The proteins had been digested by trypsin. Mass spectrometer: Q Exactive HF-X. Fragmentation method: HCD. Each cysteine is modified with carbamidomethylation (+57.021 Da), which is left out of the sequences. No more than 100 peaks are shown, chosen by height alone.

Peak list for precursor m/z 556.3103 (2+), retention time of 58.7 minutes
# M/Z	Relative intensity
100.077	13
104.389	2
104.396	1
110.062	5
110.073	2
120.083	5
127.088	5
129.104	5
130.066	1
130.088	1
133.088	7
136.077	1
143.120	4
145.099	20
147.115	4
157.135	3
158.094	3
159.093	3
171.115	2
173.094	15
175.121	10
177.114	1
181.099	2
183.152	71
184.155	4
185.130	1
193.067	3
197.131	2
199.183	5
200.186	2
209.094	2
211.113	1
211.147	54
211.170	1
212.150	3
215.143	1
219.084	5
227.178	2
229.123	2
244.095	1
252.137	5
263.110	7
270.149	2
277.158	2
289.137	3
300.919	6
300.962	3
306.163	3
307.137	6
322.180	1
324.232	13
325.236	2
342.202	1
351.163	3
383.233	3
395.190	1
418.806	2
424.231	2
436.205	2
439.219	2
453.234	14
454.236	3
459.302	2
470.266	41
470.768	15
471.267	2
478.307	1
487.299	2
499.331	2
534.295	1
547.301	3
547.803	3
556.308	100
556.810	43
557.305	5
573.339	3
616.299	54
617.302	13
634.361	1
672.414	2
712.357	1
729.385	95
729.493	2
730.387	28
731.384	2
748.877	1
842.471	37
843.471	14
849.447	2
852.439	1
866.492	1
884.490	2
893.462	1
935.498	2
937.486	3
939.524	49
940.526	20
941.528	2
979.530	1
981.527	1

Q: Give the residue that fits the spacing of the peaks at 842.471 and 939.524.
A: Spacing 97.053 -> proline (P), residue mass 97.053.

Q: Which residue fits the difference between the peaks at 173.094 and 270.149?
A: The gap comes to 97.055. The residue that fits is proline (P), residue mass 97.053.

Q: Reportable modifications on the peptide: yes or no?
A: No modification to report.

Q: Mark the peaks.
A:
556.308 → precursor++
729.385 → y5+
183.152 → internal-PL-CO
211.147 → internal-PL
616.299 → y4+
939.524 → y7+
556.810 → precursor++ 13C
470.266 → y7++
842.471 → y6+
730.387 → y5+ 13C
145.099 → a2+
940.526 → y7+ 13C
470.768 → y7++ 13C
173.094 → b2+
453.234 → y3+
843.471 → y6+ 13C
324.232 → internal-PLL
617.302 → y4+ 13C
175.121 → y1+
199.183 → internal-LL-CO
120.083 → immonium F
252.137 → b3-H2O+
184.155 → internal-PL-CO 13C
212.150 → internal-PL 13C
547.301 → precursor-H2O++
454.236 → y3+ 13C
306.163 → y2+
158.094 → y1-NH3+
547.803 → precursor-H2O++ 13C
289.137 → y2-NH3+
383.233 → b4+
941.528 → y7+ 13C2
270.149 → b3+
487.299 → internal-PLLY
471.267 → y7++ 13C2
325.236 → internal-PLL 13C
227.178 → internal-LL
200.186 → internal-LL-CO 13C
277.158 → internal-LY
424.231 → internal-LYF
436.205 → y3-NH3+
136.077 → immonium Y
712.357 → y5-NH3+
478.307 → b5-H2O+

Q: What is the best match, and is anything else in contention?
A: ATPLLYFMR
Certainty: 0.99
Other candidates: none

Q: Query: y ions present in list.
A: y1, y2, y3, y4, y5, y6 and y7.